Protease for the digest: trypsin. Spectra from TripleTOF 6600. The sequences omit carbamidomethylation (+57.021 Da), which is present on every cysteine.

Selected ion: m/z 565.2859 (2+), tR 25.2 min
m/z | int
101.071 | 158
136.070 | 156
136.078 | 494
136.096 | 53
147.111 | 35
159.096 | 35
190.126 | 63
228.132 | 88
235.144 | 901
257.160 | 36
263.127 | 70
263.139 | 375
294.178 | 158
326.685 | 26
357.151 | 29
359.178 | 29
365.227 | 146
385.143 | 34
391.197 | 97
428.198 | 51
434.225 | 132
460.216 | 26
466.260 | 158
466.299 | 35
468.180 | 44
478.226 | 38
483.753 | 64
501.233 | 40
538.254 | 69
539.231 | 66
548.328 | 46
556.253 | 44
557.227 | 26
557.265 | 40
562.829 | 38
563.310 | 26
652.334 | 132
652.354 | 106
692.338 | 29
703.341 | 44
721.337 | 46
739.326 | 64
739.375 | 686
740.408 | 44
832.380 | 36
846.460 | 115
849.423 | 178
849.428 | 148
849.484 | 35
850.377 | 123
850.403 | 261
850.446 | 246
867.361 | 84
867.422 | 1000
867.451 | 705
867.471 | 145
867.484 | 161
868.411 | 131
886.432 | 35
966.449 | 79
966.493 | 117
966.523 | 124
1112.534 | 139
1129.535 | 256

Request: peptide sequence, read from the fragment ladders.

The precursor m/z of 565.2859 at charge 2+ translates to a neutral mass of 1128.557 Da.

y ladder, read from the C-terminal end, beginning with water plus a proton (19.018):
y1 147.111: +128.093 = K
y2 294.178: +147.067 = F
y4 466.260: +172.082 = a gap (could be A + T, in either order)
y5 652.354: +186.094 = W
y6 739.375: +87.021 = S
y7 867.422: +128.047 = Q
y8 966.493: +99.071 = V
The last y ion falls 163.07 short of MH+, which corresponds to Y

The b series is read from the N-terminus and starts from a proton (1.007):
b2 263.139: +262.132 = a gap (could be V + Y, in either order)
b3 391.197: +128.058 = Q
b4 478.226: +87.029 = S

Combined: YVQSW<gap 172.082>FK. These steps give only the mass of each gap.

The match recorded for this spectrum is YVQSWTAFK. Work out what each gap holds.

Gap 172.082 -> TA (172.085)
Peptide mass: 1128.560 Da (calculated).

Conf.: 99%
What each peak is: 147.111: y1, 294.178: y2, 466.260: y4, 652.354: y5, 739.375: y6, 867.422: y7, 434.225: y7++, 966.493: y8, 483.753: y8++, 263.139: b2, 391.197: b3, 478.226: b4, 849.423: y7-H2O, 850.403: y7-NH3, 460.216: b4-H2O, 966.449: b8-NH3, 235.144: a2, 228.132: int VQ, 101.071: imm. Q, 136.078: imm. Y